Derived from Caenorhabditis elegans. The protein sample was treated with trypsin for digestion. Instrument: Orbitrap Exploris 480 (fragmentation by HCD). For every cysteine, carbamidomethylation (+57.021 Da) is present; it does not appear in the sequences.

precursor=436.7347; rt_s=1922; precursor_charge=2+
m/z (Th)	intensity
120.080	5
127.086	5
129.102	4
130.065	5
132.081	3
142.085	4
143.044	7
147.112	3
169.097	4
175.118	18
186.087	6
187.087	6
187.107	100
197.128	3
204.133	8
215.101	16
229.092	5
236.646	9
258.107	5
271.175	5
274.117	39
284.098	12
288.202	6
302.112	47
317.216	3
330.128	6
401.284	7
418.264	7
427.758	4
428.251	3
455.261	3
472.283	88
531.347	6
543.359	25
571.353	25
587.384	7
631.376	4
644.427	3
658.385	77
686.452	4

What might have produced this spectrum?
DWVPVTR (85%)

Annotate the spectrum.
175.118 y1; 197.128 int VP; 236.646 y4^2; 274.117 a2; 284.098 b2-H2O; 302.112 b2; 455.261 y4-NH3; 472.283 y4; 571.353 y5

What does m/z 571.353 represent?
The ion y5 accounts for m/z 571.353: the last 5 residues (VPVTR), charge 1+.

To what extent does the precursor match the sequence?
Calc. m/z 436.7349, error -0.4 ppm.